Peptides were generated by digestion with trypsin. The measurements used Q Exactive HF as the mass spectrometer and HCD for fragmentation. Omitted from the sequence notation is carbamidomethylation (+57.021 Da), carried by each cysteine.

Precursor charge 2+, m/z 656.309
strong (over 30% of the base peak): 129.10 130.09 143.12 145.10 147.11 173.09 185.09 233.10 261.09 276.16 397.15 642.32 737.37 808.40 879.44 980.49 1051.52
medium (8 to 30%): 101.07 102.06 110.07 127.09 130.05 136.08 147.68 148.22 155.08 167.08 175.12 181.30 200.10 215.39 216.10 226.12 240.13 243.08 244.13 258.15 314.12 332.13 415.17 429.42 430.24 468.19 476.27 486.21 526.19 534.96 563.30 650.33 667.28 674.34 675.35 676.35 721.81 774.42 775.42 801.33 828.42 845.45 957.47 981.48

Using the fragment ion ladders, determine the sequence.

The precursor, m/z 656.309 with charge state 2+, has neutral mass 1310.603 Da.

The y ions, taken from the C-terminus, build up from water plus a proton (19.018):
y1 147.11: +128.09 = K
y2 276.16: +129.05 = E
y4 476.27: +200.11 = possibly L/I + S, or T + V (order not shown)
y5 563.30: +87.03 = S
y6 650.33: +87.03 = S
y7 737.37: +87.04 = S
y8 808.40: +71.03 = A
y9 879.44: +71.04 = A
y10 980.49: +101.05 = T
y11 1051.52: +71.03 = A
Subtract the last y ion from the whole peptide (MH+): 260.09 = possibly E + M (order not shown)

b series (read from the N-terminus; start 1.007, a proton):
b2 261.09: +260.08 = possibly E + M (order not shown)
b3 332.13: +71.04 = A

Result: [260.08]ATAASSS[200.11]EK, incomplete where a mass is shown.

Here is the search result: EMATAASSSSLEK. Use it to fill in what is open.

EM weighs 260.083, for the gap of 260.08.
SL weighs 200.116, for the gap of 200.11.
Calculated mass 1310.602 Da; observed 1310.603 Da.

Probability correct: 99%
Fragment ions:
  147.11 y1
  276.16 y2
  476.27 y4
  563.30 y5
  650.33 y6
  737.37 y7
  808.40 y8
  879.44 y9
  980.49 y10
  1051.52 y11
  261.09 b2
  332.13 b3
  129.10 y1-H2O
  130.09 y1-NH3
  258.15 y2-H2O
  243.08 b2-H2O
  314.12 b3-H2O
  415.17 b4-H2O
  102.06 a1
  233.10 a2
  145.10 internal AT-CO
  155.08 internal AT-H2O
  173.09 internal AT
  226.12 internal ATA-H2O
  244.13 internal ATA